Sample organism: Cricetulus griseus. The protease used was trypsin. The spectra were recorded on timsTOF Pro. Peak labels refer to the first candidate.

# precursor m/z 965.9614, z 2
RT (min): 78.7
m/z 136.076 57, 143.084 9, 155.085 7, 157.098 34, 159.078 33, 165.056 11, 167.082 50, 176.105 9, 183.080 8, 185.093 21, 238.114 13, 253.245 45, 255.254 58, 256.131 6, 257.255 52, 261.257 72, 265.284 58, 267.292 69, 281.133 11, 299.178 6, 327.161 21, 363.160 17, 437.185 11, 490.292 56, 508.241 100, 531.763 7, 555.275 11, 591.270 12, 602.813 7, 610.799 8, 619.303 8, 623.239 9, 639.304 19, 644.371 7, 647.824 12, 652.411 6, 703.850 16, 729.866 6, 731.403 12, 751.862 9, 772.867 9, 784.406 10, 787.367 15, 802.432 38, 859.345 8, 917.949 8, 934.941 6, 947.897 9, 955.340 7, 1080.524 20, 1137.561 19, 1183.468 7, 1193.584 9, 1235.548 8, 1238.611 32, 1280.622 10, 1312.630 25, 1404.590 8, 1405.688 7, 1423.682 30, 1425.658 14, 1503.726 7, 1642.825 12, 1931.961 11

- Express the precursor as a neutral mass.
  (m/z − 1.00728) × 2 = 1929.908 Da.

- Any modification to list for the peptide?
  Affirmative: a TMTpro tag on the N-terminus.

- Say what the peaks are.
  508.241 = y5 | 490.292 = b2 +(tmtpro)-GQ | 644.371 = b4 +PG | 731.403 = b5 +S | 802.432 = b6 +A | 1080.524 = b8 +YD | 1137.561 = b9 +G | 1238.611 = b10 +T | 1423.682 = b12 +GQ | 1183.468 = y12-NH3 | 1405.688 = b12-H2O | 1503.726 = b13-NH3 | 256.131 = internal PSA | 136.076 = imm. Y

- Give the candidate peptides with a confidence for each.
  (tmtpro)-GQPGSAYDGTGQPSAAY (0.99)

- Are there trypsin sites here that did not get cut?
  It has none.

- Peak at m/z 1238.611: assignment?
  The ion at m/z 1238.611 is b10, corresponding to the first 10 residues (GQPGSAYDGT), charge 1+.

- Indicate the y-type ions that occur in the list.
  y5.

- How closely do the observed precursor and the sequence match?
  The error is +2.8 ppm, given a calculated m/z of 965.9587.